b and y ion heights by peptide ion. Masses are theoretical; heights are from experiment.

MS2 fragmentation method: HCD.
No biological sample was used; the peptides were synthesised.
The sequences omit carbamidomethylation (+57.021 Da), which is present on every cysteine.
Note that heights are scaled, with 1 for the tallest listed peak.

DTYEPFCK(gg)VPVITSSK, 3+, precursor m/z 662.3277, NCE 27
731.430, int 1.000 <y7>
738.898, int 0.620 <y12^2+>
366.219, int 0.230 <y7^2+>
535.309, int 0.150 <y5>
422.225, int 0.090 <y4>
217.082, int 0.080 <b2>
884.951, int 0.080 <y14^2+>
509.188, int 0.070 <b4>
830.498, int 0.070 <y8>
578.242, int 0.060 <b8^2+>
634.377, int 0.060 <y6>
380.145, int 0.050 <b3>
616.837, int 0.050 <y10^2+>
1155.478, int 0.040 <b8>
1254.546, int 0.040 <b9>
321.177, int 0.030 <y3>
690.371, int 0.030 <y11^2+>
803.419, int 0.030 <y13^2+>
913.340, int 0.030 <b7>
1072.636, int 0.030 <y9>
147.113, int 0.020 <y1>
234.145, int 0.020 <y2>
1232.667, int 0.020 <y10>
753.309, int 0.010 <b6>

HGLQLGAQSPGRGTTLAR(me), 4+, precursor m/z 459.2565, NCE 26
515.294, int 1.000 <y10^2+>
471.778, int 0.850 <y9^2+>
579.323, int 0.830 <y11^2+>
436.230, int 0.650 <b4>
643.352, int 0.650 <y13^2+>
606.336, int 0.520 <b6>
614.841, int 0.370 <y12^2+>
303.672, int 0.220 <b6^2+>
677.373, int 0.170 <b7>
549.314, int 0.120 <b5>
275.161, int 0.110 <b5^2+>
314.854, int 0.110 <y9^3+>
218.619, int 0.080 <b4^2+>
339.190, int 0.080 <b7^2+>
446.735, int 0.080 <b9^2+>
699.894, int 0.070 <y14^2+>
308.172, int 0.060 <b3>
423.251, int 0.040 <y8^2+>
805.432, int 0.040 <b8>
189.135, int 0.030 <y1>
195.088, int 0.030 <b2>
343.865, int 0.030 <y10^3+>
373.256, int 0.020 <y3>
386.551, int 0.020 <y11^3+>
474.303, int 0.020 <y4>
632.373, int 0.020 <y6>
260.172, int 0.010 <y2>
403.219, int 0.010 <b8^2+>

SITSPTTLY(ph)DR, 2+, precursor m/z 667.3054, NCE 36
945.408, int 1.000 <y7>
747.307, int 0.550 <y5>
175.119, int 0.540 <y1>
201.123, int 0.510 <b2>
848.355, int 0.470 <y6>
1133.487, int 0.370 <y9>
473.208, int 0.350 <y7^2+>
1032.440, int 0.310 <y8>
646.260, int 0.280 <y4>
533.176, int 0.200 <y3>
302.171, int 0.120 <b3>
290.146, int 0.030 <y2>
374.157, int 0.020 <y5^2+>
516.724, int 0.020 <y8^2+>

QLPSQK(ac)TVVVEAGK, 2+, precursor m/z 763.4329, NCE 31
642.862, int 1.000 <y12^2+>
1284.716, int 0.470 <y12>
802.467, int 0.260 <y8>
972.572, int 0.190 <y9>
503.282, int 0.180 <y5>
602.351, int 0.170 <y6>
275.171, int 0.160 <y3>
404.214, int 0.160 <y4>
204.134, int 0.120 <y2>
242.150, int 0.120 <b2>
1187.663, int 0.120 <y11>
701.419, int 0.110 <y7>
550.819, int 0.060 <y10^2+>
1100.631, int 0.060 <y10>
147.113, int 0.050 <y1>
594.335, int 0.040 <y11^2+>
699.404, int 0.040 <y13^2+>
339.203, int 0.020 <b3>
486.790, int 0.010 <y9^2+>

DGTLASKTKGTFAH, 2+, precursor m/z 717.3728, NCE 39
156.077, int 1.000 <y1>
274.103, int 0.480 <b3>
227.114, int 0.220 <y2>
532.251, int 0.110 <y5>
761.394, int 0.090 <y7>
173.056, int 0.080 <b2>
660.346, int 0.080 <y6>
976.521, int 0.080 <y9>
1047.558, int 0.070 <y10>
374.182, int 0.060 <y3>
387.187, int 0.050 <b4>
475.230, int 0.040 <y4>
889.489, int 0.040 <y8>
458.225, int 0.030 <b5>
774.399, int 0.030 <b8>
488.764, int 0.020 <y9^2+>
524.283, int 0.020 <y10^2+>
545.257, int 0.010 <b6>
659.859, int 0.010 <y13^2+>
673.352, int 0.010 <b7>
1160.642, int 0.010 <y11>

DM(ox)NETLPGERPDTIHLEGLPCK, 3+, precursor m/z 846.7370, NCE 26
909.962, int 1.000 <y16^2+>
1017.028, int 0.361 <y18^2+>
404.196, int 0.306 <y3>
1138.571, int 0.250 <y20^2+>
263.070, int 0.222 <b2>
966.504, int 0.194 <y17^2+>
506.155, int 0.111 <b4>
377.113, int 0.083 <b3>
477.247, int 0.083 <y8^2+>
607.203, int 0.083 <b5>
816.428, int 0.083 <y7>
861.436, int 0.083 <y15^2+>
953.487, int 0.083 <y8>
1081.549, int 0.083 <y19^2+>
147.113, int 0.056 <y1>
574.302, int 0.056 <y5>
720.287, int 0.056 <b6>
768.404, int 0.056 <y13^2+>
1068.007, int 0.056 <b19^2+>
584.313, int 0.028 <y10^2+>
703.344, int 0.028 <y6>

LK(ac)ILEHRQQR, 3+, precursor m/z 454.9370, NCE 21
540.307, int 1.000 <y8^2+>
625.360, int 0.290 <y9^2+>
284.197, int 0.180 <b2>
483.765, int 0.180 <y7^2+>
362.702, int 0.140 <y5^2+>
397.281, int 0.040 <b3>
427.223, int 0.040 <y6^2+>
639.408, int 0.010 <b5>